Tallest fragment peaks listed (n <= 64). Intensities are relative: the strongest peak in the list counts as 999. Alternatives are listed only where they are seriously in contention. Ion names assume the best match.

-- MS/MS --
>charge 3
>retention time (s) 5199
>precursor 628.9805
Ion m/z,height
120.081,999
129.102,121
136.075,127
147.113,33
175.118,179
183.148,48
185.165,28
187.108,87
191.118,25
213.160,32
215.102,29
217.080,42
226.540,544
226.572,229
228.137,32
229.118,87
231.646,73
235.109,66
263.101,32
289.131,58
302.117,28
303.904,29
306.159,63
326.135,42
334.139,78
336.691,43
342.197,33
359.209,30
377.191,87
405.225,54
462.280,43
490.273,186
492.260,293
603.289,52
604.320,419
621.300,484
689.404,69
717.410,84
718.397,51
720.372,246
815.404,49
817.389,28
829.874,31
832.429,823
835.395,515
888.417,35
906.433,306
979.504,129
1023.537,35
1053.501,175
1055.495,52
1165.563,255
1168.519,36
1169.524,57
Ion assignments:
  175.118 y1+ +R
  306.159 y2+ +M
  405.225 y3+ +V
  492.260 y4+ +S
  621.300 y5+ +E
  720.372 y6+ +V
  835.395 y7+ +D
  906.433 y8+ +A
  1053.501 y9+ +F
  1168.519 y10+ +D
  377.191 b3+ +RGY
  490.273 b4+ +I
  604.320 b5+ +N
  717.410 b6+ +L
  359.209 b6++
  832.429 b7+ +D
  979.504 b8+ +F
  1165.563 b10+ +AD
  289.131 y2-NH3+
  603.289 y5-H2O+
  817.389 y7-H2O+
  888.417 y8-H2O+
  815.404 b7-NH3+
  462.280 a4+
  689.404 a6+
  187.108 int SV
  215.102 int DV
  217.080 int ES
  229.118 int LD
  235.109 int DF-CO
  263.101 int DF
  334.139 int DFA
  120.081 imm. F
  136.075 imm. Y
Match: RGYINLDFADVESVMR
Conf.: almost certain, 99%
Not ruled out: none close
Monoisotopic mass: 1883.9200 Da; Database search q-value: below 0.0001; Organism: Fervidobacterium pennivorans; Neutral mass: 1883.920 Da; Order not fixed by the main ion series: R1-Y3

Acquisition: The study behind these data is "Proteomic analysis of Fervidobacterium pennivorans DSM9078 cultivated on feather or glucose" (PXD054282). Origin (species): Fervidobacterium pennivorans DSM 9078. Recorded for this sample: strain: DSM 9078; genome: CP003260. Proteolysis: trypsin. Tandem mass spectra were obtained on Orbitrap Exploris 480.